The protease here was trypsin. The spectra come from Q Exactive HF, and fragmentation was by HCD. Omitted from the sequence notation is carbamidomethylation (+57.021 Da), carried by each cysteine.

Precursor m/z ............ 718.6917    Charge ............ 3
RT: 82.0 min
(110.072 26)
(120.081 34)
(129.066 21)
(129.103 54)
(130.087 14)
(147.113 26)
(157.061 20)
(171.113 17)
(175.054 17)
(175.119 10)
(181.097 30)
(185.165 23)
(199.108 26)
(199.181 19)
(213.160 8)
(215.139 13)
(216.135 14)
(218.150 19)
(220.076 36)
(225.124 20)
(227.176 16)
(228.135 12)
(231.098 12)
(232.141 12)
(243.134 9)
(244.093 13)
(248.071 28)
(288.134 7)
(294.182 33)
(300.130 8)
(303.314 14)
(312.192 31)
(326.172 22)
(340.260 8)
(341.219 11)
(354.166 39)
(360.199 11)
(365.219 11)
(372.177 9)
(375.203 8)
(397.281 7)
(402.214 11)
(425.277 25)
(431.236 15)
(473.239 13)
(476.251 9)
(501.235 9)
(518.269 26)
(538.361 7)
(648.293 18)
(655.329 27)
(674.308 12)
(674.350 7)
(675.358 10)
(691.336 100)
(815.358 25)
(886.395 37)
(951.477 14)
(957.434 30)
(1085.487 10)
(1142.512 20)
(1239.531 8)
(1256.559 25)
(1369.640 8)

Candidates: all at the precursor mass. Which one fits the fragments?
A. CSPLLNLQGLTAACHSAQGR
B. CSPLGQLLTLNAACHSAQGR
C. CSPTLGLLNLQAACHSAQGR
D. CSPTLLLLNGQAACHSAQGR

The answer is D.

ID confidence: very high, 99%
Ions assigned:
imm(H)	110.072
y1	175.119
a2	220.076
y2	232.141
b2	248.071
int(PTL-H2O)	294.182
int(NGQ)	300.130
int(PTL)	312.192
int(LLL)	340.260
int(LLN)	341.219
y3	360.199
int(PTLL)	425.277
y4	431.236
y5	518.269
int(PTLLL)	538.361
y6	655.329
y7	815.358
y8	886.395
y9	957.434
y10	1085.487
y11	1142.512
y12-NH3	1239.531
y12	1256.559
y13	1369.640